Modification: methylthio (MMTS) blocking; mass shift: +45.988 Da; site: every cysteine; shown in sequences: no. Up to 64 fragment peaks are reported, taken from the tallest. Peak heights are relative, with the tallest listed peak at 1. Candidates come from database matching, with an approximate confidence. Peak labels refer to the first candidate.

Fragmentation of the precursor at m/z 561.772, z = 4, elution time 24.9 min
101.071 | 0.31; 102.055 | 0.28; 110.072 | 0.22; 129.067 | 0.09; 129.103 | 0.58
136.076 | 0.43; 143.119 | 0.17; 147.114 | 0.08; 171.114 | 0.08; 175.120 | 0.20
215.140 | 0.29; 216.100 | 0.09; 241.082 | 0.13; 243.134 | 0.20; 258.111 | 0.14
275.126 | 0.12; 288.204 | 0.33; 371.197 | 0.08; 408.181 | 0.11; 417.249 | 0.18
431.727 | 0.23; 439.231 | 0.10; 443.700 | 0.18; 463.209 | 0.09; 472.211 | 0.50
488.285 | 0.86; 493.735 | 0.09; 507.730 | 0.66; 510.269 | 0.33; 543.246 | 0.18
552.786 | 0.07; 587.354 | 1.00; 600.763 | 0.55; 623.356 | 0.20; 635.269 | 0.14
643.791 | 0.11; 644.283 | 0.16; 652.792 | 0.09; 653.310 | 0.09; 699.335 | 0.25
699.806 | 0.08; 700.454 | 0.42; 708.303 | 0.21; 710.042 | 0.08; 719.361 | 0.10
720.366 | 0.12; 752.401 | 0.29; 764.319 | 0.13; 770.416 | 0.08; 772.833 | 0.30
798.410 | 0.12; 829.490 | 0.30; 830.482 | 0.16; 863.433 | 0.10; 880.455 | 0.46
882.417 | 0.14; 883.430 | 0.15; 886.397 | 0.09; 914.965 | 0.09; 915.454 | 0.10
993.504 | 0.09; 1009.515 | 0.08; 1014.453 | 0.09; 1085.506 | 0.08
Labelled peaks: 175.120 = y1 +R | 288.204 = y2 +I | 417.249 = y3 +E | 488.285 = y4 +A | 587.354 = y5 +V | 829.490 = y7 +EL | 275.126 = b2 +HH | 408.181 = b7 2+ | 886.397 = b8 +A | 443.700 = b8 2+ | 472.211 = b9 2+ +G | 1014.453 = b10 +A | 507.730 = b10 2+ | 1085.506 = b11 +A | 543.246 = b11 2+ | 600.763 = b12 2+ +D | 644.283 = b13 2+ +S | 708.303 = b14 2+ +Q | 772.833 = b15 2+ +E | 463.209 = b9-H2O 2+ | 635.269 = b13-H2O 2+ | 699.806 = b14-NH3 2+ | 764.319 = b15-NH3 2+ | 129.067 = internal-AG | 143.119 = internal-VA-CO | 171.114 = internal-VA | 215.140 = internal-EL-CO | 216.100 = internal-TN | 243.134 = internal-EL | 258.111 = internal-QE | 371.197 = internal-QEL | 101.071 = immonium Q | 102.055 = immonium E | 110.072 = immonium H
Likeliest peptide: HHHTSTNAGAADSQELVAEIR, high, 99%
Modified residues: none | Calculated mass: 2243.0679 Da | Intensity explained: 61% | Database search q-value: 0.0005 | Cleavage: one end was not made by the enzyme | Residues the ladder does not order: H3-N7

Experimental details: The analysed material came from Saccharomyces cerevisiae. Experimental condition: material: mitochondria; method: Orbitrap Exploris 480, DDA positive mode. Proteins were subjected to digestion with trypsin.